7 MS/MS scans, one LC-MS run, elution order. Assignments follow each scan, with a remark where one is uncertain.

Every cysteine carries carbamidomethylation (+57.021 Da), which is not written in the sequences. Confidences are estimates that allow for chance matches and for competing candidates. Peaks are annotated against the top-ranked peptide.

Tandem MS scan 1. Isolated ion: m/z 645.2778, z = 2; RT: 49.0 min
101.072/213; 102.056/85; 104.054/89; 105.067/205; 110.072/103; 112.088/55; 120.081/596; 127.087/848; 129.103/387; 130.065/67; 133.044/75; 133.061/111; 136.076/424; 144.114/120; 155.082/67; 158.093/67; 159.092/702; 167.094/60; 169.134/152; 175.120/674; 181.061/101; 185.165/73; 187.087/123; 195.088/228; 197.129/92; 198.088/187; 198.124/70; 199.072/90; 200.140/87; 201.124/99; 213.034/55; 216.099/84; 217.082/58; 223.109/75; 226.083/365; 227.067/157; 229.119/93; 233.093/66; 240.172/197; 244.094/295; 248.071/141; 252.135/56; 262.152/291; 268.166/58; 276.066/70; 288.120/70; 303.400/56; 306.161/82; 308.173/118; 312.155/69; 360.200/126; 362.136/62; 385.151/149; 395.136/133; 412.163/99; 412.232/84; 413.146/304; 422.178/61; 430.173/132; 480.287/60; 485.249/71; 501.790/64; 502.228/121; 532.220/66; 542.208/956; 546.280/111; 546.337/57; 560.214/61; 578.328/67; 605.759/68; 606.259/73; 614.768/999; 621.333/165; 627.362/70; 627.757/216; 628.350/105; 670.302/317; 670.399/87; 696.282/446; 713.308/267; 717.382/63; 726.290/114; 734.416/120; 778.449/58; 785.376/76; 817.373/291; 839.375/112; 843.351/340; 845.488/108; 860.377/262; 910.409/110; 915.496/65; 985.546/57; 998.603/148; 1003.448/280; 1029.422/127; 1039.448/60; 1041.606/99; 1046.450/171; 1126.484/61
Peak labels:
ion	m/z
y1 +R	175.120
y5	726.290
y6 +I	839.375
y7 +A	910.409
y8 +E	1039.448
y9 +S	1126.484
y1-NH3	158.093
b2-H2O	233.093
b3-H2O	362.136
a2	223.109
imm(E)	102.056
imm(R-NH3)	112.088
imm(F)	120.081
imm(C(cam))	133.044
imm(Y)	136.076
Likeliest peptide: YSEAIECFDR
Assignment confidence: 90%
Measured neutral mass: 1288.541 Da
Stretches of unproven order: E6-D9

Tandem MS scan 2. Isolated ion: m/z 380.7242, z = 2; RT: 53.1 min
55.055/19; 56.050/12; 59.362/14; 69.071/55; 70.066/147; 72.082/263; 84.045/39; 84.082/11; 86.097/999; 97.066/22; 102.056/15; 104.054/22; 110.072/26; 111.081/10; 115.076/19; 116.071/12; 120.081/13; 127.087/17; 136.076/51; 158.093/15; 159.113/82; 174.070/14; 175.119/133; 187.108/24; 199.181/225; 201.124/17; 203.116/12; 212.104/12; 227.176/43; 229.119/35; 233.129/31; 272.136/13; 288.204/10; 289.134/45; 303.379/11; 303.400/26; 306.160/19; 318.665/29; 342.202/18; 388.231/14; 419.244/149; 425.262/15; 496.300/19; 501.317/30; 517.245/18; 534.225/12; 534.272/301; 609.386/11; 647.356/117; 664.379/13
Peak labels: no ion series assigned
Likeliest peptide: no peptide assigned
Measured neutral mass: 759.434 Da

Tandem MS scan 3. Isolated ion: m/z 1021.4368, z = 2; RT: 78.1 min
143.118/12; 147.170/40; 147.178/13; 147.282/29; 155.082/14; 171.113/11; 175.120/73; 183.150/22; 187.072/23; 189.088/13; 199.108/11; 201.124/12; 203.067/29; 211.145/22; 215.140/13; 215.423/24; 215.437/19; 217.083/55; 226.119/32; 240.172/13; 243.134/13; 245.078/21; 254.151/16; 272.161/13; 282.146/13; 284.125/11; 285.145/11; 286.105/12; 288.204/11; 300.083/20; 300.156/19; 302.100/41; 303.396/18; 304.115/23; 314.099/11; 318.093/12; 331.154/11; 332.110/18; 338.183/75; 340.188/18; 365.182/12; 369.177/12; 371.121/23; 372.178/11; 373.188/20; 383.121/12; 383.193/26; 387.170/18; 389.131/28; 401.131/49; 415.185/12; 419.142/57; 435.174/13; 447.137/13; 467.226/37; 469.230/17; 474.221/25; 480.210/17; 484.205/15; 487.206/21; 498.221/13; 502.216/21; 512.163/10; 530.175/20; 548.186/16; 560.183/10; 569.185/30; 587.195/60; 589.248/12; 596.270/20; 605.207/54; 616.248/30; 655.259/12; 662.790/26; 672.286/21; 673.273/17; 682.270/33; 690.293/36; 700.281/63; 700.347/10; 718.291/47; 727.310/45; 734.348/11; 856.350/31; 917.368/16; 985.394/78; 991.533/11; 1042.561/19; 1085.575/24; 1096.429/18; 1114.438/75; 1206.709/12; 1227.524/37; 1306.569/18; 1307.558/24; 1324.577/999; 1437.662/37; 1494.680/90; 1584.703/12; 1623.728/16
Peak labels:
ion	m/z
y1 +R	175.120
y2 +Y	338.183
y3 +E	467.226
y4 +E	596.270
y5 +M	727.310
y6 +E	856.350
y7 +E	985.394
y8 +E	1114.438
y9 +L	1227.524
y10 +P	1324.577
y10^2	662.790
y11 +L	1437.662
y12 +G	1494.680
y13 +E	1623.728
b2 +TD	217.083
b3 +S	304.115
b4 +D	419.142
b5 +E	548.186
b6 +G	605.207
b7 +L	718.291
y8-H2O	1096.429
y10-H2O	1306.569
y10-NH3	1307.558
b3-H2O	286.105
b4-H2O	401.131
b5-H2O	530.175
b6-H2O	587.195
b7-H2O	700.281
a2	189.088
a7	690.293
internal GL-CO	143.118
internal GL	171.113
internal LP-CO	183.150
internal EG	187.072
internal DS	203.067
internal LP	211.145
internal LE-CO	215.140
internal LE	243.134
internal DE	245.078
internal EGL-H2O	282.146
internal DSD-H2O	300.083
internal EGL	300.156
internal DEG	302.100
internal SDE-H2O	314.099
internal DSD	318.093
internal SDE	332.110
internal PLE	340.188
internal LEE	372.178
internal SDEG	389.131
internal DEGL	415.185
internal DSDE	447.137
internal PLEE	469.230
Likeliest peptide: TDSDEGLPLEEEMEEYR
Assignment confidence: 99%
Measured neutral mass: 2040.859 Da
Stretches of unproven order: T1-D2

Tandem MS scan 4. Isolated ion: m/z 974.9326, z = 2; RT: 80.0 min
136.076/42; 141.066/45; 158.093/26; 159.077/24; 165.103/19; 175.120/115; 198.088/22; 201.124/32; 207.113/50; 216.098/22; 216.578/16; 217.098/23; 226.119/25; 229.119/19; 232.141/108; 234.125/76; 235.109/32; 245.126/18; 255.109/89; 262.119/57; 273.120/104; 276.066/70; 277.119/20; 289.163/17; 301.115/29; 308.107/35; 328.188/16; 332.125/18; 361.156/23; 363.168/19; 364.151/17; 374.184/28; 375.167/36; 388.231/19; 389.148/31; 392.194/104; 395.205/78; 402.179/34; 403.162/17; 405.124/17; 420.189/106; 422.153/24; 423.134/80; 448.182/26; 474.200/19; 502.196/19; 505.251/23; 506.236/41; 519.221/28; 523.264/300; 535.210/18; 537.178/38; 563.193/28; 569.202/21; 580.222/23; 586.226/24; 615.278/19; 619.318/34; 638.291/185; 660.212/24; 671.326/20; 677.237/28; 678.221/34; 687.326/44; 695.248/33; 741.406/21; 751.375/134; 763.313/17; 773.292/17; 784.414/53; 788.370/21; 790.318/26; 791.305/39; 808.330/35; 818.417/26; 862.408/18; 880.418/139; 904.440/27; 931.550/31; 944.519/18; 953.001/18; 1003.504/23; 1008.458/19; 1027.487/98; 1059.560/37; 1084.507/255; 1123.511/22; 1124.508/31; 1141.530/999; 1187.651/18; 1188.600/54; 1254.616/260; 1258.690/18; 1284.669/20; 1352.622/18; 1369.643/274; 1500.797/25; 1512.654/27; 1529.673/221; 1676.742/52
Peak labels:
ion	m/z
y1 +R	175.120
y2 +G	232.141
y3 +Y	395.205
y4 +Q	523.264
y5 +D	638.291
y6 +I	751.375
y7 +E	880.418
y8 +F	1027.487
y9 +G	1084.507
y10 +G	1141.530
y11 +I	1254.616
y12 +D	1369.643
y13 +C	1529.673
y14 +F	1676.742
b2 +GT	159.077
b3 +N	273.120
b4 +F	420.189
b5 +C	580.222
b6 +D	695.248
b7 +I	808.330
y1-NH3	158.093
y4-H2O	505.251
y4-NH3	506.236
y7-H2O	862.408
y10-H2O	1123.511
y10-NH3	1124.508
y12-NH3	1352.622
y13-NH3	1512.654
b2-H2O	141.066
b3-H2O	255.109
b4-H2O	402.179
b4-NH3	403.162
b5-NH3	563.193
b6-H2O	677.237
b6-NH3	678.221
b7-H2O	790.318
b7-NH3	791.305
a3	245.126
a4	392.194
internal TN-H2O	198.088
internal DI-CO	201.124
internal TN	216.098
internal DI	229.119
internal NF-CO	234.125
internal NF	262.119
internal CD	276.066
internal FE	277.119
internal FC	308.107
internal TNF	363.168
internal CDI	389.148
internal NFC	422.153
internal FCD	423.134
internal NFCD	537.178
imm(Y)	136.076
Likeliest peptide: GTNFCDIGGFEIDQYGR
Assignment confidence: 99%
Source protein: N-acetyl-gamma-glutamyl-phosphate reductase (argC, Q6M102)
Measured neutral mass: 1947.851 Da
Stretches of unproven order: G1-T2

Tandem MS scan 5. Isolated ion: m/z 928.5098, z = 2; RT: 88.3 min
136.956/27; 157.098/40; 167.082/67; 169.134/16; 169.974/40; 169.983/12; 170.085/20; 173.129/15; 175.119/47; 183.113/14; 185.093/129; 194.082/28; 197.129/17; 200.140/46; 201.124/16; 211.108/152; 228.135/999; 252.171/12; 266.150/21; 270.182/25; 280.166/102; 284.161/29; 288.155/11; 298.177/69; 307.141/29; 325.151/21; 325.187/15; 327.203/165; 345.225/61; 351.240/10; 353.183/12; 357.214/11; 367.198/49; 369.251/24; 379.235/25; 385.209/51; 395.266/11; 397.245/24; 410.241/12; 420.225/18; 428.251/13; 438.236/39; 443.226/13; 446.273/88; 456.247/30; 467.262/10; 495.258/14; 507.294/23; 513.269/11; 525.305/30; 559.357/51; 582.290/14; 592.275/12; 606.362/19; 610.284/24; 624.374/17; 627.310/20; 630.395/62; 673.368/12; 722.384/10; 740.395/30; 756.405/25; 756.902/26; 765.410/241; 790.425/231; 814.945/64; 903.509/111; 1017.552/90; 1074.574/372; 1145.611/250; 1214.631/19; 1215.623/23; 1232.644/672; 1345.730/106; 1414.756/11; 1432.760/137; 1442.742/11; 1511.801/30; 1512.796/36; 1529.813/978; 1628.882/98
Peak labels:
ion	m/z
y1 +R	175.119
y3 +GL	345.225
y4 +T	446.273
y5 +L	559.357
y6 +A	630.395
y7 +C	790.425
y8 +I	903.509
y9 +N	1017.552
y10 +G	1074.574
y11 +A	1145.611
y12 +S	1232.644
y13 +I	1345.730
y13^2	673.368
y14 +S	1432.760
y15 +P	1529.813
y15^2	765.410
y16 +V	1628.882
y16^2	814.945
b2 +VQ	228.135
b3 +V	327.203
b6 +PSI	624.374
b15	1511.801
y12-H2O	1214.631
y12-NH3	1215.623
y14-H2O	1414.756
y15-NH3	1512.796
y15-H2O^2	756.405
y15-NH3^2	756.902
b2-NH3	211.108
b6-H2O	606.362
a2	200.140
internal PS-CO	157.098
internal PS-H2O	167.082
internal VP-CO	169.134
internal SI-CO	173.129
internal SI-H2O	183.113
internal PS	185.093
internal VP	197.129
internal SI	201.124
internal VPS-H2O	266.150
internal PSI-H2O	280.166
internal VPS	284.161
internal SIS	288.155
internal PSI	298.177
internal QVP	325.187
internal PSIS	385.209
internal VPSI	397.245
internal PSISA	456.247
internal PSISAG	513.269
Likeliest peptide: VQVPSISAGNICALTGLR
Assignment confidence: 99%
Source protein: Elongation factor 2 (fusA, Q6LXI2)
Measured neutral mass: 1855.005 Da
Stretches of unproven order: V1-Q2, G16-L17

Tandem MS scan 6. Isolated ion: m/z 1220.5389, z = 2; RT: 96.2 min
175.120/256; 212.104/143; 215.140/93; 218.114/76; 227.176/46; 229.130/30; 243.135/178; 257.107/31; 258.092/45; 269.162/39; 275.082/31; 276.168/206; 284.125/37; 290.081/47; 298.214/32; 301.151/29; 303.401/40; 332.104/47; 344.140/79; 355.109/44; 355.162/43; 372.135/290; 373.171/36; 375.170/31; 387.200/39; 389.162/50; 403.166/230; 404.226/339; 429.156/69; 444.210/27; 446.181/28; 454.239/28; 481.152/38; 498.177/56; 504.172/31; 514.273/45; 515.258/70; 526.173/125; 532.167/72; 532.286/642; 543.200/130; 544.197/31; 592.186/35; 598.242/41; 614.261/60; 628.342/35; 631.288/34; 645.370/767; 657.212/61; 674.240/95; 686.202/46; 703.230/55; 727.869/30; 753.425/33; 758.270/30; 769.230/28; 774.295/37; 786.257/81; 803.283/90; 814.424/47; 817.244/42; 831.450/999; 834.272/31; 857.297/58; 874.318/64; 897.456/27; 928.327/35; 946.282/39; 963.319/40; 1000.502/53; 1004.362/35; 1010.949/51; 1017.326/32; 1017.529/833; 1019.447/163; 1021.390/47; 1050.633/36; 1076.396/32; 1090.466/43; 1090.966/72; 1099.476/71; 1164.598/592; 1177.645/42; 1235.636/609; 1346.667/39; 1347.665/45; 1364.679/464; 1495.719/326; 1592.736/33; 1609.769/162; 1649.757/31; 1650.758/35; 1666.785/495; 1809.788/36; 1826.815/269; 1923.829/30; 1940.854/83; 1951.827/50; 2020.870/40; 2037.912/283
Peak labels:
ion	m/z
y1 +R	175.120
y2 +T	276.168
y3 +Q	404.226
y4 +Q	532.286
y5 +L	645.370
y6 +W	831.450
y7 +W	1017.529
y8 +F	1164.598
y9 +A	1235.636
y10 +E	1364.679
y11 +M	1495.719
y12 +N	1609.769
y13 +G	1666.785
y14 +C	1826.815
y15 +N	1940.854
y16 +P	2037.912
y17^2 +C	1099.476
b2 +IE	243.135
b3 +C	403.166
b5 +PN	614.261
b6 +C	774.295
b9 +GNM	1076.396
y3-NH3	387.200
y4-H2O	514.273
y4-NH3	515.258
y5-NH3	628.342
y6-NH3	814.424
y7-NH3	1000.502
y10-H2O	1346.667
y12-NH3	1592.736
y13-NH3	1649.757
y14-NH3	1809.788
y15-NH3	1923.829
y16-NH3	2020.870
y16-NH3^2	1010.949
y17-H2O^2	1090.466
y17-NH3^2	1090.966
b8-NH3	928.327
a2	215.140
a3	375.170
internal PN	212.104
internal CP	258.092
internal NC	275.082
internal EC	290.081
internal NCG	332.104
internal CPN	372.135
internal PNCG	429.156
internal CPNC	532.167
internal PNCGN	543.200
internal PNCGNM	674.240
y10-H2O iso1	1347.665
y13-NH3 iso1	1650.758
Likeliest peptide: IECPNCGNMEAFWWLQQTR
Assignment confidence: 99%
Source protein: Transcription factor S (H0S71_03845, A0A2L1CBP1)
Measured neutral mass: 2439.063 Da
Stretches of unproven order: I1-E2

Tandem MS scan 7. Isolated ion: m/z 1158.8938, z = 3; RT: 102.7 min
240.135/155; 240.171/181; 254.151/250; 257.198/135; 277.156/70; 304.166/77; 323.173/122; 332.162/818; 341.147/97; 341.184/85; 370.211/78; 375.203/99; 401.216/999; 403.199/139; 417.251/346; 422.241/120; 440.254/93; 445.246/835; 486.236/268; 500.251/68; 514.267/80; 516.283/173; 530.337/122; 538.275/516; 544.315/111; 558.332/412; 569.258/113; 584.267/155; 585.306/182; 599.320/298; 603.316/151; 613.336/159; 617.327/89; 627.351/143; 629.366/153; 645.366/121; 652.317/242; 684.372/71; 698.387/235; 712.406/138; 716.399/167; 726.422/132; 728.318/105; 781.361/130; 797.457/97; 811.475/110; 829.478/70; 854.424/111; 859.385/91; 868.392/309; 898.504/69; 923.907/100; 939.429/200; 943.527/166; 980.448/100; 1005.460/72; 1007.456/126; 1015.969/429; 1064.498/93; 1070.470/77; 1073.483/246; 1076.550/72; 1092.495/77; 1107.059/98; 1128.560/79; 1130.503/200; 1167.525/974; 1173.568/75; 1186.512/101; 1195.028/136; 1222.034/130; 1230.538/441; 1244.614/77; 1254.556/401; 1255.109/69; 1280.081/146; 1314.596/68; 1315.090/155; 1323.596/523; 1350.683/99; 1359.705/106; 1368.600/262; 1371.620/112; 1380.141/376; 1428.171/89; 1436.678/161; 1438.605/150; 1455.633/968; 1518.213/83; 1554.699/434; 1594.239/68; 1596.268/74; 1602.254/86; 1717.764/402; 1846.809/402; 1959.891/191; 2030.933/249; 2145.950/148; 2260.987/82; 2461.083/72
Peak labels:
ion	m/z
y2 +ER	304.166
y3 +P	401.216
y4 +H	538.275
y5 +N	652.317
y6 +E	781.361
y7 +S	868.392
y8 +A	939.429
y9 +M	1070.470
y10 +P	1167.525
y10^2	584.267
y11 +S	1254.556
y12 +N	1368.600
y13 +S	1455.633
y13^2	728.318
y14 +V	1554.699
y15 +Y	1717.764
y15^2	859.385
y16 +E	1846.809
y16^2	923.907
y17 +I	1959.891
y17^2	980.448
y18 +A	2030.933
y18^2	1015.969
y19 +D	2145.950
y19^2	1073.483
y20^2 +N	1130.503
y21^2 +E	1195.028
y22^2 +A	1230.538
y23^2 +V	1280.081
y24^2 +S	1323.596
y25^2 +I	1380.141
y26^2 +L	1436.678
y27^2 +Y	1518.213
y29^2 +PA	1602.254
b5	440.254
b6 +Y	603.316
b7 +L	716.399
b8 +I	829.478
y13-NH3	1438.605
y18-NH3^2	1007.456
y21-NH3^2	1186.512
y22-NH3^2	1222.034
y24-H2O^2	1314.596
y24-NH3^2	1315.090
y25-NH3^2	1371.620
y26-NH3^2	1428.171
b3-H2O	254.151
b5-H2O	422.241
b6-H2O	585.306
b7-H2O	698.387
b8-H2O	811.475
b9-H2O	898.504
internal APA	240.135
internal YL	277.156
internal PAY	332.162
internal TAPA	341.184
internal APAY	403.199
internal PAYL	445.246
internal PAYLI	558.332
internal PAYLIS	645.366
Likeliest peptide: VTAPAYLISVAENDAIEYVSNSPMASENHPER
Assignment confidence: 99%
Source protein: Small ribosomal subunit protein uS4 (rps4, Q6LXN0)
Measured neutral mass: 3473.660 Da
Stretches of unproven order: V1-A3, P4-A5, E31-R32

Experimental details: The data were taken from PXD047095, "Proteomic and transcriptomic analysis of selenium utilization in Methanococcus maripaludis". Sampled organism(s): Methanococcus maripaludis. Cell pellets lysed in urea/thiourea, reduced with DTT, alkylated with iodoacetamide, trypsin digested, ZipTip C18 desalted; nanoLC on Acclaim PepMap C18 with label-free DDA on a Q Exactive HF via NanoMate. Recorded for this sample: strain: JJ (DSM 2067); genome: CP026606; material: cells; medium: McSe medium. For digestion, trypsin was used. Fragmentation used: HCD.